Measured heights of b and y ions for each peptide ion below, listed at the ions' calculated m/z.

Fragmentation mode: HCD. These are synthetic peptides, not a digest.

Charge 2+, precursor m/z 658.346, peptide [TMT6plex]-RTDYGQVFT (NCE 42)
[120.066,6] [y1]
[267.134,18] [y2]
[383.208,4] [b4^2]
[386.271,10] [b1]
[411.719,24] [b5^2]
[475.748,100] [b6^2]
[487.319,5] [b2]
[525.282,4] [b7^2]
[602.346,53] [b3]
[765.409,12] [b4]
[822.431,60] [b5]
[950.489,93] [b6]
[1049.558,7] [b7]

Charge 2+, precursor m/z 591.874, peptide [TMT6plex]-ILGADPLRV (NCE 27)
[274.187,2] [y2]
[343.254,7] [b1]
[456.338,4] [b2]
[484.324,100] [y4]
[533.335,6] [b8^2]
[584.397,2] [b4]
[699.424,92] [b5]
[727.410,3] [y7]
[840.494,4] [y8]

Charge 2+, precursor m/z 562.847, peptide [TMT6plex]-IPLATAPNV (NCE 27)
[232.129,7] [y2]
[329.182,99] [y3]
[343.254,11] [b1]
[400.219,7] [y4]
[553.391,4] [b3]
[624.428,10] [b4]
[725.476,19] [b5]
[796.513,100] [b6]
[1007.609,3] [b8]

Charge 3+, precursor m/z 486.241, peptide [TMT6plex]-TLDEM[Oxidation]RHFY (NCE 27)
[182.081,14] [y1]
[329.150,24] [y2]
[331.218,3] [b1]
[385.176,10] [y5^2]
[444.302,6] [b2]
[449.697,12] [y6^2]
[466.208,3] [y3]
[496.258,22] [b6^2]
[559.329,46] [b3]
[564.787,100] [b7^2]
[622.310,3] [y4]
[638.321,22] [b8^2]
[688.371,17] [b4]
[835.407,2] [b5]
[991.508,2] [b6]

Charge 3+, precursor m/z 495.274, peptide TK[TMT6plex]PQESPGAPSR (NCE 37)
[175.119,13] [y1]
[262.151,1] [y2]
[292.661,14] [y6^2]
[359.204,15] [y3]
[430.241,5] [y4]
[459.313,100] [b2]
[487.262,26] [y5]
[513.254,6] [y10^2]
[584.315,85] [y6]
[671.347,44] [y7]
[684.424,4] [b4]
[800.390,49] [y8]
[813.467,3] [b5]
[900.499,2] [b6]
[928.448,17] [y9]
[1025.501,4] [y10]

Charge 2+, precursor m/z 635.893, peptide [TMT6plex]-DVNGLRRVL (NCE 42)
[132.102,6] [y1]
[231.170,15] [y2]
[345.197,95] [b1]
[387.271,40] [y3]
[414.264,7] [y7^2]
[442.761,14] [b6^2]
[444.266,22] [b2]
[463.798,100] [y8^2]
[520.812,30] [b7^2]
[558.308,37] [b3]
[570.346,29] [b8^2]
[615.330,30] [b4]
[713.478,8] [y6]
[728.414,26] [b5]
[827.521,7] [y7]
[926.589,32] [y8]

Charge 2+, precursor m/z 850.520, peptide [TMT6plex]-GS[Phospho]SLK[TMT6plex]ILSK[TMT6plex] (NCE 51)
[287.192,100] [b1]
[376.276,78] [y1]
[454.190,5] [b2]
[463.308,89] [y2]
[576.392,52] [y3]
[689.476,25] [y4]

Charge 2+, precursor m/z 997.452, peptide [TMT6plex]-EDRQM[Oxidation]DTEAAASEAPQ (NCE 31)
[147.076,6] [y1]
[244.129,100] [y2]
[315.166,16] [y3]
[474.240,7] [b2]
[625.780,8] [b8^2]
[661.298,7] [b9^2]
[696.817,10] [b10^2]
[732.335,16] [b11^2]
[744.352,4] [y8]
[775.851,12] [b12^2]
[840.373,54] [b13^2]
[875.891,75] [b14^2]
[1020.462,6] [b6]
[1250.552,3] [b8]
[1392.626,4] [b10]
[1750.775,9] [b14]